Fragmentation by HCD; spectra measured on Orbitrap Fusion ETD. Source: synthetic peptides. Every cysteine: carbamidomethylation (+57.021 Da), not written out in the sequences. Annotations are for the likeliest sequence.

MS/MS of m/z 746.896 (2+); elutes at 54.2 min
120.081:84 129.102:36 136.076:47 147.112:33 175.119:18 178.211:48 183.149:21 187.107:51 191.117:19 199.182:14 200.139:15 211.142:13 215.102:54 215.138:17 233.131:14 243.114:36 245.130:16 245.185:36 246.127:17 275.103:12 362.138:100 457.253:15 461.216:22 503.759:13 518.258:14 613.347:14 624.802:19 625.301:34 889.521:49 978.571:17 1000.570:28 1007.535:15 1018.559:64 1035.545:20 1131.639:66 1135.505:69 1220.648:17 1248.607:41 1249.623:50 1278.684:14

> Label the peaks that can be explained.
245.19 y2 +LL | 889.52 y7 | 1018.56 y8 +E | 1131.64 y9 +L | 1278.68 y10 +M[Oxidation] | 215.10 b2 +DV | 362.14 b3 +M[Oxidation] | 1135.51 b9 | 1248.61 b10 +L | 624.80 b10²⁺ | 1000.57 y8-H2O | 187.11 a2 | 120.08 immonium F | 1249.62 b10 13C

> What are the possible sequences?
DVM[Oxidation]LENFRNLLL
Match confidence: 0.99